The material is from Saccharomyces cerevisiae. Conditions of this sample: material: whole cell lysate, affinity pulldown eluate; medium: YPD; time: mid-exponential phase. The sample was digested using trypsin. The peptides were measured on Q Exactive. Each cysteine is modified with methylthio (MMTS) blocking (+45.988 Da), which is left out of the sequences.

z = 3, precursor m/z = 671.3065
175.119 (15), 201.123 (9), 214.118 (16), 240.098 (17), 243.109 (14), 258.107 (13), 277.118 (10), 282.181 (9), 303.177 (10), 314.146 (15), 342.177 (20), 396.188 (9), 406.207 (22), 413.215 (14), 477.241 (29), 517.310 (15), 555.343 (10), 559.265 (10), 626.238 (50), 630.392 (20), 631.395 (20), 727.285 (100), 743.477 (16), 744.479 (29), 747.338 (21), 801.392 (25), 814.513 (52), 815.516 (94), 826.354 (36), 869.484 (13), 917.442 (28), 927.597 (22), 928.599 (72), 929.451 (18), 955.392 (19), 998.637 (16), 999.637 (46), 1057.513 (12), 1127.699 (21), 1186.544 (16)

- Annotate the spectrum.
  y1 +R at 175.119, y4 +SSG at 406.207, y5 +A at 477.241, y6 +C at 626.238, y7 +T at 727.285, y8 +V at 826.354, y9 +E at 955.392, b3 +LPA at 282.181, b7 at 801.392, b8 +Q at 929.451, b9 +Q at 1057.513, b10 +E at 1186.544, internal PAWGF at 559.265

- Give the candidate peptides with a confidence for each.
  LPAWGFEQQEVTCASSGR [confident]

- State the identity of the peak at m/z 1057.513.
  m/z 1057.513 is due to b9, that is, the first 9 residues (LPAWGFEQQ), charge 1+.